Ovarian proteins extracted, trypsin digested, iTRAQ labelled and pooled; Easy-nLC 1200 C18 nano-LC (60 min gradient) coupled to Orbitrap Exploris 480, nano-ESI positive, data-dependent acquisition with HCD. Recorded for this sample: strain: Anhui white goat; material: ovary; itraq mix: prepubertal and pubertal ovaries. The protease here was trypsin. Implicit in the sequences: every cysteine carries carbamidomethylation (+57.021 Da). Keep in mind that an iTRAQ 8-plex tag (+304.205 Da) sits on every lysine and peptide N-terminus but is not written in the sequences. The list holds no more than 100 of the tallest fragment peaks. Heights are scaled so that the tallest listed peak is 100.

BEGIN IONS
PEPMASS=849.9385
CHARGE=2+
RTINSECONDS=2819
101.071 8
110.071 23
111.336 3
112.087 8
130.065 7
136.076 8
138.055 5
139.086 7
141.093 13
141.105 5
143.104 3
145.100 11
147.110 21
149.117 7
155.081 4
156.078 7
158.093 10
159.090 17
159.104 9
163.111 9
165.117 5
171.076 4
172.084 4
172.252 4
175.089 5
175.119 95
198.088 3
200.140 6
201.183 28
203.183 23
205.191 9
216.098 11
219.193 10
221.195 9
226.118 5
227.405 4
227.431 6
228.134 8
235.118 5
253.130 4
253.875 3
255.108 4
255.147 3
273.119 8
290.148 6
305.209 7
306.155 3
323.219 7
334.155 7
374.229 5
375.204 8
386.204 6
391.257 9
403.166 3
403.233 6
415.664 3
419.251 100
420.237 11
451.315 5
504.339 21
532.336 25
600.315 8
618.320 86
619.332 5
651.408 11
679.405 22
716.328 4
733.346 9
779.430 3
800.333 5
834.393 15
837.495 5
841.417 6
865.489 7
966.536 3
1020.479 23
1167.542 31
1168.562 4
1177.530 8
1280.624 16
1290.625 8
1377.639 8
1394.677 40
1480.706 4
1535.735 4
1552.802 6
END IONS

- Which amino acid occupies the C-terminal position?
  Arginine, symbol R.

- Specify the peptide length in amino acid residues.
  It has 11 residues.

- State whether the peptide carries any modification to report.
  No modifications to list.

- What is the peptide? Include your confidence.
  NIFWTDSQLDR
Certainty: very high, 99%
Alternative assignments: none

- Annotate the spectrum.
  y1+ +R (175.119), y2+ +D (290.148), y3+ +L (403.233), y5+ +SQ (618.320), y6+ +D (733.346), y7+ +T (834.393), y8+ +W (1020.479), y9+ +F (1167.542), y10+ +I (1280.624), b1+ +N (419.251), b2+ +I (532.336), b3+ +F (679.405), b4+ +W (865.489), b5+ +T (966.536), y1-NH3+ (158.093), y2-NH3+ (273.119), y3-NH3+ (386.204), y5-H2O+ (600.315), y6-NH3+ (716.328), a1+ (391.257), a2+ (504.339), a3+ (651.408), a4+ (837.495), precursor-NH3++ (841.417), internal-SQ-H2O (198.088), internal-SQ (216.098), internal-FW (334.155), Q immonium (101.071), R-NH3 immonium (112.087), W immonium (159.090)

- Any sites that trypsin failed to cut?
  No missed cleavages.

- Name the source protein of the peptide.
  Nidogen-1 (NID1, A0A452FG20), residues 1039 to 1049 (not unique: other genes encoding it, 5).